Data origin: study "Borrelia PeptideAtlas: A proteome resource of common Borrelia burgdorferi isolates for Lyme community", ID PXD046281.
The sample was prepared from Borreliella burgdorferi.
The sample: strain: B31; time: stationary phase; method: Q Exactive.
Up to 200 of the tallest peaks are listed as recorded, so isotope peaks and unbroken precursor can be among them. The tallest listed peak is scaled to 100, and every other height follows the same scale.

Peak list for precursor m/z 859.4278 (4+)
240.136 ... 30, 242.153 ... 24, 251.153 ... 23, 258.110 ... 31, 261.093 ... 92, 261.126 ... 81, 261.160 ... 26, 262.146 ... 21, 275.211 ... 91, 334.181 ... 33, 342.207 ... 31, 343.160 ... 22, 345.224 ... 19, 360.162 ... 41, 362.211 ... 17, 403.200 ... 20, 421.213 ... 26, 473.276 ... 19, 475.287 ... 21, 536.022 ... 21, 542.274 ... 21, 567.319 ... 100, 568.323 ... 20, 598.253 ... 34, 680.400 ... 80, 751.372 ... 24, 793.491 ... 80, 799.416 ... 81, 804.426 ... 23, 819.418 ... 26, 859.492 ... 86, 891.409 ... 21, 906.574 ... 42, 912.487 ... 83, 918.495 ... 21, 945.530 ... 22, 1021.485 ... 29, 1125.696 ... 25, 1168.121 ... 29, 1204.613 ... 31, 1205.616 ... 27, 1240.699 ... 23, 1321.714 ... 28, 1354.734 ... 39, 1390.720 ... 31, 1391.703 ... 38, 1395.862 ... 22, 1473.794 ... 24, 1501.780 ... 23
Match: no peptide assigned
Neutral mass: 3433.682 Da